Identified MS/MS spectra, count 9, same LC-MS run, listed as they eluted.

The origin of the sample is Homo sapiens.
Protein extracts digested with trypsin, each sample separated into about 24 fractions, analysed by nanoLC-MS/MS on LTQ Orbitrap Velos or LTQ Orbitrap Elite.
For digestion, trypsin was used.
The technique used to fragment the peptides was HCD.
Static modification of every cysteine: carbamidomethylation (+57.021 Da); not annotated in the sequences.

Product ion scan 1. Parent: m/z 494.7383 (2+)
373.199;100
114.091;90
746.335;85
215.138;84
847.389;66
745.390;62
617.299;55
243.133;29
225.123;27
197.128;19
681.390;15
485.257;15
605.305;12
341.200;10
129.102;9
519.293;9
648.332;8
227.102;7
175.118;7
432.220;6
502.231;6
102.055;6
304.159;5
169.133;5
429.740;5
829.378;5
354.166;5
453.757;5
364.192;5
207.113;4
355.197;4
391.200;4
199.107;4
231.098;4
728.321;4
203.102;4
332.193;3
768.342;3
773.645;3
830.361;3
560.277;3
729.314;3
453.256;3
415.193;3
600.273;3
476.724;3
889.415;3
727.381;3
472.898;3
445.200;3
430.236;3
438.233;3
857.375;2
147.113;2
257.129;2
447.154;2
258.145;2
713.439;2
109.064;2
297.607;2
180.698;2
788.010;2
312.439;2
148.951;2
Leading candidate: [+42.0106]-VTEGQQER 99%
Precursor mass error: -0.1 ppm; Matched intensity: 58%; Observed mass: 987.462 Da
Assignments:
102.055: imm E
114.091: a1+
175.118: y1+
203.102: int TE-CO
215.138: a2+
225.123: b2-H2O+
231.098: int TE
243.133: b2+
304.159: y2+
354.166: b3-H2O+
415.193: y3-NH3+
432.220: y3+
560.277: y4+
600.273: y5-NH3+
617.299: y5+
728.321: y6-H2O+
729.314: y6-NH3+
746.335: y6+
829.378: y7-H2O+
830.361: y7-NH3+
847.389: y7+

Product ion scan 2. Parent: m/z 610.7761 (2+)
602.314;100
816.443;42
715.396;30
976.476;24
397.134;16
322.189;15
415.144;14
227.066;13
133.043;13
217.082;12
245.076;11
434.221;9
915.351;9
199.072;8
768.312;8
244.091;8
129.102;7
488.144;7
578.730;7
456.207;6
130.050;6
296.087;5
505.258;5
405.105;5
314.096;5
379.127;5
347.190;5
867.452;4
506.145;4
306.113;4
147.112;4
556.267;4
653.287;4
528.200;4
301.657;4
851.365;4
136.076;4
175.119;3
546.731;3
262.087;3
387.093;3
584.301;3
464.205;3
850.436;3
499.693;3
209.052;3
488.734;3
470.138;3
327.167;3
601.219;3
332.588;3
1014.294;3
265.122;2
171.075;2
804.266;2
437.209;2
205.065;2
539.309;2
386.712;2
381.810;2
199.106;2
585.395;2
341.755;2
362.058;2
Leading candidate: [+42.0106]-DSCTLPASAEK 99%
Precursor mass error: -1.2 ppm; Matched intensity: 64%; Observed mass: 1219.538 Da
Assignments:
129.102: y1-H2O+
130.050: a1+
133.043: imm C(cam)
147.112: y1+
217.082: a2+
227.066: b2-H2O+
245.076: b2+
301.657: y6++
327.167: int PASA
347.190: y3+
387.093: b3-H2O+
405.105: b3+
434.221: y4+
456.207: int PASAE
488.144: b4-H2O+
488.734: y9++
505.258: y5+
506.145: b4+
584.301: y6-H2O+
601.219: b5-H2O+
602.314: y6+
715.396: y7+
816.443: y8+
976.476: y9+

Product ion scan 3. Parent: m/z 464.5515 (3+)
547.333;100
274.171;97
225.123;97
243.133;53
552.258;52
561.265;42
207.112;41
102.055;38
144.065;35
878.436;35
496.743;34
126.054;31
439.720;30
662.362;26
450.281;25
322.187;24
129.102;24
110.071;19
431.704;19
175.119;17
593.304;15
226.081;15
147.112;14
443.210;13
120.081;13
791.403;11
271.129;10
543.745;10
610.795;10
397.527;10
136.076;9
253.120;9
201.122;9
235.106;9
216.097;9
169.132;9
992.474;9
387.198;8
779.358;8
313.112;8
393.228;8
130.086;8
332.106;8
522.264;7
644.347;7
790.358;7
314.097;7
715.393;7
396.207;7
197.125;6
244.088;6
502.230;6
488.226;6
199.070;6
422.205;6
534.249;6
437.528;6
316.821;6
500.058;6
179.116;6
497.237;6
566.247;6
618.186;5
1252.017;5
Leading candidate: [+42.0106]-EVENSEDPKFR 99%
Precursor mass error: -2.7 ppm; Matched intensity: 59%; Observed mass: 1390.633 Da
Assignments:
102.055: imm E
120.081: imm F
144.065: a1+
175.119: y1+
243.133: a2+
253.120: b2-H2O+
271.129: b2+
274.171: y4++
314.097: int SED-H2O
322.187: y2+
332.106: int SED
387.198: y6-H2O++
396.207: y6++
439.720: y7++
450.281: y3+
488.226: y8-NH3++
496.743: y8++
547.333: y4+
552.258: y9-H2O++
561.265: y9++
610.795: y10++
644.347: y5-H2O+
662.362: y5+
791.403: y6+
878.436: y7+
992.474: y8+

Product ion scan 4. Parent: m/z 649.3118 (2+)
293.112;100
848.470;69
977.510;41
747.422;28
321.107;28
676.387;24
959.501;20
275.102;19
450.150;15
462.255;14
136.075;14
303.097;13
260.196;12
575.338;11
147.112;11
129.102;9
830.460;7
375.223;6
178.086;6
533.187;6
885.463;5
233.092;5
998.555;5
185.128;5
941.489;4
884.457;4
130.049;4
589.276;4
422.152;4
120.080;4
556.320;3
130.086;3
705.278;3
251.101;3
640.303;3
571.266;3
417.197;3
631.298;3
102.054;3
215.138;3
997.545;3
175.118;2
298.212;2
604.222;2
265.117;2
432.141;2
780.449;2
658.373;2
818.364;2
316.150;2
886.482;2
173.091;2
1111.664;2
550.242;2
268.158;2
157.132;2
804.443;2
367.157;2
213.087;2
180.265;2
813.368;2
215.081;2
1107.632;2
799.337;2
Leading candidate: [+42.0106]-DYETATLSDIK 99%
Precursor mass error: +0.4 ppm; Matched intensity: 80%; Observed mass: 1296.609 Da
Assignments:
102.054: imm E
129.102: y1-H2O+
130.049: a1+
130.086: y1-NH3+
136.075: imm Y
147.112: y1+
173.091: int TA
215.138: int TL
260.196: y2+
293.112: a2+
303.097: b2-H2O+
316.150: int LSD
321.107: b2+
375.223: y3+
417.197: int TLSD
422.152: a3+
432.141: b3-H2O+
450.150: b3+
462.255: y4+
533.187: b4-H2O+
575.338: y5+
604.222: b5-H2O+
640.303: prec-H2O++
658.373: y6-H2O+
676.387: y6+
747.422: y7+
830.460: y8-H2O+
848.470: y8+
959.501: y9-H2O+
977.510: y9+

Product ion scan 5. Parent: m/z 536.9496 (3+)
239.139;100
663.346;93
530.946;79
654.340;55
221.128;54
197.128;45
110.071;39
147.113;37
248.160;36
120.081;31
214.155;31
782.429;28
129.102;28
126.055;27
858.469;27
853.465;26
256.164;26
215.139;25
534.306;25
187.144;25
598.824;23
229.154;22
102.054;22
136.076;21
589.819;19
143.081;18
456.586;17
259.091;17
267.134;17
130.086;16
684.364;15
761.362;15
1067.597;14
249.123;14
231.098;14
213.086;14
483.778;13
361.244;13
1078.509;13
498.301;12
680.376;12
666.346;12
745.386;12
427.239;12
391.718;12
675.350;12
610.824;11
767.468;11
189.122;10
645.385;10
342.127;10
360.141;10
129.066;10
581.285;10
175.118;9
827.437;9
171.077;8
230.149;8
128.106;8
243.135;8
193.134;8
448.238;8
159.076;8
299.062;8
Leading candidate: [+42.0106]-QIEETLAHFHLTK 99%
Precursor mass error: -2.4 ppm; Matched intensity: 63%; Observed mass: 1607.827 Da
Assignments:
102.054: imm E
110.071: imm H
120.081: imm F
129.102: y1-H2O+
130.086: y1-NH3+
143.081: a1+
147.113: y1+
171.077: b1+
187.144: int TL-CO
197.128: int TL-H2O
213.086: int ET-H2O
215.139: int TL
230.149: y2-H2O+
231.098: int ET
243.135: int IE
248.160: y2+
256.164: a2+
259.091: int EE
267.134: b2-NH3+
342.127: int EET-H2O
360.141: int EET
361.244: y3+
391.718: y6++
427.239: y7++
483.778: y8++
498.301: y4+
530.946: prec-H2O+++
534.306: y9++
589.819: y10-H2O++
598.824: y10++
654.340: y11-H2O++
663.346: y11++
782.429: y6+
853.465: y7+
1067.597: y9+

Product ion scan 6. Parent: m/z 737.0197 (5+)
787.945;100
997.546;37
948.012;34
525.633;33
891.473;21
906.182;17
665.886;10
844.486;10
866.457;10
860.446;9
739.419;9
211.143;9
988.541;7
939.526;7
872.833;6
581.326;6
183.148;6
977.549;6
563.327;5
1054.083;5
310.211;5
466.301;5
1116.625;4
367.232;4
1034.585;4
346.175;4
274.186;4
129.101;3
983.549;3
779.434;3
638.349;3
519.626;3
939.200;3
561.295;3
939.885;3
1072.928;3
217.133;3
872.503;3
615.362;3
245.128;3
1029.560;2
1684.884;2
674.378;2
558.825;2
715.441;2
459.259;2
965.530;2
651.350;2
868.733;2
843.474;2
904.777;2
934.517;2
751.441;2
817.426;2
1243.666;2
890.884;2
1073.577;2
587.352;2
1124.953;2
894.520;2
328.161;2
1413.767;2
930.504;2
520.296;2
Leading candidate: PLVGVN[+0.9840]GLDVTSLRPFDLVIPFTIKKGEITGEVR 99%
Precursor mass error: +1.9 ppm; Matched intensity: 88%; Observed mass: 3680.062 Da
Assignments:
183.148: a2+
211.143: b2+
217.133: int PF-CO
245.128: int PF
274.186: y2+
310.211: b3+
346.175: int PFT
367.232: b4+
459.259: int IPFT
466.301: b5+
525.633: y14+++
558.825: y10++
561.295: y5+
563.327: y15+++
581.326: b6+
587.352: int PFTIK
615.362: y11++
638.349: b7+
665.886: y12++
674.378: y6+
739.419: y13++
779.434: y14-NH3++
787.945: y14++
844.486: y15++
860.446: y8+
866.457: b9+
872.503: y23+++
872.833: y23+++ 13C
891.473: b17++
906.182: y24+++
939.200: y25+++
939.526: y25+++ 13C
948.012: b18++
965.530: b10+
977.549: y26+++
988.541: y9+
997.546: b19++
1054.083: b20++
1116.625: y10+

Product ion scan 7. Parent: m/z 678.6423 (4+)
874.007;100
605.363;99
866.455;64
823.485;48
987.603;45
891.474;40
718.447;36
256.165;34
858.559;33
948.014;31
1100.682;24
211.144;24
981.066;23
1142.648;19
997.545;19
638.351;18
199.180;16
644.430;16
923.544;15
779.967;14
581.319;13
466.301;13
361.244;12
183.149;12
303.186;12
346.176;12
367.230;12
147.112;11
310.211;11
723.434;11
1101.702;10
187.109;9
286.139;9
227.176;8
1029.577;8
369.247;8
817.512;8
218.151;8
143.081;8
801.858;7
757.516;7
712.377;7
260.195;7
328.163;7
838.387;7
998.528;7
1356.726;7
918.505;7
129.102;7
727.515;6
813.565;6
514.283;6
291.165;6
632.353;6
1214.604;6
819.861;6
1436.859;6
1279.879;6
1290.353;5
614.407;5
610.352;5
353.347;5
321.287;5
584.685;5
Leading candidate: PLVGVN[+0.9840]GLDVTSLRPFDLVIPFTIK 99%
Precursor mass error: +3.4 ppm; Matched intensity: 67%; Observed mass: 2710.540 Da
Assignments:
129.102: y1-H2O+
147.112: y1+
183.149: a2+
211.144: b2+
256.165: int VGV
260.195: y2+
286.139: int N[+0.9840]GL
303.186: y5++
310.211: b3+
328.163: int PFT-H2O
346.176: int PFT
361.244: y3+
367.230: b4+
369.247: int LVGV
466.301: b5+
605.363: y5+
610.352: a7+
638.351: b7+
718.447: y6+
723.434: y12++
779.967: y13++
817.512: y7+
823.485: y14++
866.455: b9+
874.007: y15++
891.474: b17++
923.544: y16++
948.014: b18++
981.066: y17++
997.545: b19++

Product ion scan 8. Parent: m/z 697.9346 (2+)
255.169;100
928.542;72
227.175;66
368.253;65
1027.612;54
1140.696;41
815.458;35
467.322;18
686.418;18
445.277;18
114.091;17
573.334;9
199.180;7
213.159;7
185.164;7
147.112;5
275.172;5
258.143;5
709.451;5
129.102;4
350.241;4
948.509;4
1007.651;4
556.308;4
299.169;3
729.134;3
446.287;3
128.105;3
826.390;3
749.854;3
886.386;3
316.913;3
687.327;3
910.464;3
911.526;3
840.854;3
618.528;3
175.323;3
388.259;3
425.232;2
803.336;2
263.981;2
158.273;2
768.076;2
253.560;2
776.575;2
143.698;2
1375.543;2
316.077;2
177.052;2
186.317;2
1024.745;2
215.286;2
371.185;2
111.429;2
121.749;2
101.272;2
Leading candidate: [+42.0106]-VLLVLELQGLQK 99%
Precursor mass error: +0.1 ppm; Matched intensity: 86%; Observed mass: 1393.855 Da
Assignments:
114.091: a1+
129.102: y1-H2O+
147.112: y1+
185.164: int LV-CO
213.159: int LV
227.175: a2+
255.169: b2+
258.143: y2-NH3+
275.172: y2+
299.169: int LQG
350.241: b3-H2O+
368.253: b3+
445.277: y4+
467.322: b4+
556.308: y5-NH3+
573.334: y5+
686.418: y6+
709.451: b6+
815.458: y7+
911.526: y8-NH3+
928.542: y8+
1027.612: y9+
1140.696: y10+

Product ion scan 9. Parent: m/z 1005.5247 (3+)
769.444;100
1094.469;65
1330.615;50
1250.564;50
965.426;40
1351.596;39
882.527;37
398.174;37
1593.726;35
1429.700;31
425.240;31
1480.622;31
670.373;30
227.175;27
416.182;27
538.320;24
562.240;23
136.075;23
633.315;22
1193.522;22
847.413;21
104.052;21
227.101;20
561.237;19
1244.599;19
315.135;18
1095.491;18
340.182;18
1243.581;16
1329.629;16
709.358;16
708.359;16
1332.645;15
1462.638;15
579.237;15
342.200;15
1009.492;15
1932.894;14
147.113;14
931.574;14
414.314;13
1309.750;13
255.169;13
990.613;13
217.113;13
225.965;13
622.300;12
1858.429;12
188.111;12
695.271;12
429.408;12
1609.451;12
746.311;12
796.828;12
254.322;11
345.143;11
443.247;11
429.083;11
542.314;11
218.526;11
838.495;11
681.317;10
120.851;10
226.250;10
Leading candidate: [+42.0106]-VLSTLNVLVTPELLETGVECTASNDLGK 99%
Precursor mass error: -0.2 ppm; Matched intensity: 49%; Observed mass: 3013.552 Da
Assignments:
147.113: y1+
227.101: int PE
227.175: a2+
255.169: b2+
340.182: int PEL
342.200: b3+
425.240: b4-H2O+
443.247: b4+
538.320: b5-H2O+
633.315: y6+
670.373: b6+
769.444: b7+
882.527: b8+
965.426: y9+
1094.469: y10+
1193.522: y11+
1250.564: y12+
1351.596: y13+
1462.638: y14-H2O+
1480.622: y14+
1593.726: y15+
1932.894: y18+